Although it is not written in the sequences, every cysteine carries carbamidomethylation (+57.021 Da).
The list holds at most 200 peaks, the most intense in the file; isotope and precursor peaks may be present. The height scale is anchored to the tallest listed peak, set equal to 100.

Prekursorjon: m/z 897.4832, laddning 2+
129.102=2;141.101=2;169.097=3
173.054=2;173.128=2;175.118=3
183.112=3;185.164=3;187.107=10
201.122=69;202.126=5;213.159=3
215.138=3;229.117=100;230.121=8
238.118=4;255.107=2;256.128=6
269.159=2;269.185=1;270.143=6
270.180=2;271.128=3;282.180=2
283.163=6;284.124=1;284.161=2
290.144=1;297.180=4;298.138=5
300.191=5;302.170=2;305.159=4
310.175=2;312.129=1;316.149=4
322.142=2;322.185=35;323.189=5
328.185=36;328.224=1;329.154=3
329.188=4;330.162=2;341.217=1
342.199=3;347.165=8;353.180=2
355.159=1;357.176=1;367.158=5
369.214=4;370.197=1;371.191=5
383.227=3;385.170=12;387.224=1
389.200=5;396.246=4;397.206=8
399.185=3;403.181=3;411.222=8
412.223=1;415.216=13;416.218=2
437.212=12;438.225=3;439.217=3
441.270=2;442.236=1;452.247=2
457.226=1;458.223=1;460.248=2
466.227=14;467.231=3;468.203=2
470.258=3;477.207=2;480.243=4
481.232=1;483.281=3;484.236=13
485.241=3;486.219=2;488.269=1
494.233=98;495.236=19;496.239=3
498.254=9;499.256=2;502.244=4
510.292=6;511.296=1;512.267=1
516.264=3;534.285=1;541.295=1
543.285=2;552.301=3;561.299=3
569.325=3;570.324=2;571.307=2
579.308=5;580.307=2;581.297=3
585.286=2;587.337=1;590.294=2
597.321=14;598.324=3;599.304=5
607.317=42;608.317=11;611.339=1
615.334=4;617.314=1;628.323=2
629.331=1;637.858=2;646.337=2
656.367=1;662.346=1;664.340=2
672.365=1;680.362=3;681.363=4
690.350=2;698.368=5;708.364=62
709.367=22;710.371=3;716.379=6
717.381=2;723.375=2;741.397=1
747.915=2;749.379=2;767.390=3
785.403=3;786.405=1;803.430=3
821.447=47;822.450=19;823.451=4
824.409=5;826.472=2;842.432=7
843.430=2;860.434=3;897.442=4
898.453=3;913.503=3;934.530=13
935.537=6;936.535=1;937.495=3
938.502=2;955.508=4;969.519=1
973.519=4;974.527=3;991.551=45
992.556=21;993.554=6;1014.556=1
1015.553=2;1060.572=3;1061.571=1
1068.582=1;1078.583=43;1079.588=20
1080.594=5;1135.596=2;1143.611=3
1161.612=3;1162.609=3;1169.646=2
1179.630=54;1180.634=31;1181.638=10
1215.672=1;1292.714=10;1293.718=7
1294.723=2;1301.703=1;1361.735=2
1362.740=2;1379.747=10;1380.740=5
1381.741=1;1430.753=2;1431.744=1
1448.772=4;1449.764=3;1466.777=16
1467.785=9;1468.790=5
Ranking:
1. DLVSSLTSGLLTIGDRF	0.99
Chemical formula: C79H132N20O27
Error: -2.9 ppm
Bond coverage: 14 of 16
Protein: ATP-citrate synthase (ACLY, P53396)
Organism: Homo sapiens
Measured neutral mass: 1792.952 Da
Order not shown by the fragments: D1-L2, R16-F17
Annotated peaks: 169.097: VS-H2O internal, 173.054: GD internal, 185.164: LV-CO internal, 187.107: VS internal, 201.122: a2+, 202.126: a2+ isotope, 213.159: LV internal, 215.138: LT internal, 229.117: b2+, 230.121: b2+ isotope, 284.161: SLT-H2O internal, 300.191: a3+, 302.170: SLT internal, 305.159: y2-NH3+, 310.175: b3-H2O+, 322.185: y2+, 323.189: y2+ isotope, 328.185: b3+, 328.224: LLT internal, 329.154: GDR internal, 329.188: b3+ isotope, 387.224: a4+, 389.200: SSLT internal, 397.206: b4-H2O+, 415.216: b4+, 416.218: b4+ isotope, 437.212: y3+, 442.236: IGDR internal, 477.207: y4-NH3+, 484.236: b5-H2O+, 485.241: b5-H2O+ isotope, 494.233: y4+, 495.236: y4+ isotope, 496.239: y4+ 2nd isotope, 502.244: b5+, 587.337: a6+, 590.294: y5-NH3+, 597.321: b6-H2O+, 598.324: b6-H2O+ isotope, 607.317: y5+, 608.317: y5+ isotope, 615.334: b6+, 637.858: y12-H2O++, 690.350: y6-H2O+, 698.368: b7-H2O+, 708.364: y6+, 709.367: y6+ isotope, 710.371: y6+ 2nd isotope, 716.379: b7+, 717.381: b7+ isotope, 785.403: b8-H2O+, 786.405: b8-H2O+ isotope, 803.430: y7-H2O+, 821.447: y7+, 822.450: y7+ isotope, 823.451: y7+ 2nd isotope, 860.434: b9+, 934.530: y8+, 935.537: y8+ isotope, 936.535: y8+ 2nd isotope, 955.508: b10-H2O+, 973.519: b10+, 974.527: b10+ isotope, 991.551: y9+, 992.556: y9+ isotope, 993.554: y9+ 2nd isotope, 1060.572: y10-H2O+, 1061.571: y10-H2O+ isotope, 1068.582: b11-H2O+, 1078.583: y10+, 1079.588: y10+ isotope, 1080.594: y10+ 2nd isotope, 1161.612: y11-H2O+, 1162.609: y11-NH3+, 1179.630: y11+, 1180.634: y11+ isotope, 1181.638: y11+ 2nd isotope, 1292.714: y12+, 1293.718: y12+ isotope, 1294.723: y12+ 2nd isotope, 1361.735: y13-H2O+, 1362.740: y13-H2O+ isotope, 1379.747: y13+, 1380.740: y13+ isotope, 1381.741: y13+ 2nd isotope, 1448.772: y14-H2O+, 1449.764: y14-H2O+ isotope, 1466.777: y14+, 1467.785: y14+ isotope, 1468.790: y14+ 2nd isotope

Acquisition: Organism: Homo sapiens. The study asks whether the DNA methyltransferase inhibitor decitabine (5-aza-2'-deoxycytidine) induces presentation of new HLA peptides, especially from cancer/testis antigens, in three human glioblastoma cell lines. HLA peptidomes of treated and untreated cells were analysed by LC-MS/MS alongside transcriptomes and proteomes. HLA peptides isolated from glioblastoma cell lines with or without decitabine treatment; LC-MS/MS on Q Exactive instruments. Conditions of this sample: material: glioblastoma cell line cells. Fragmentation mode: HCD.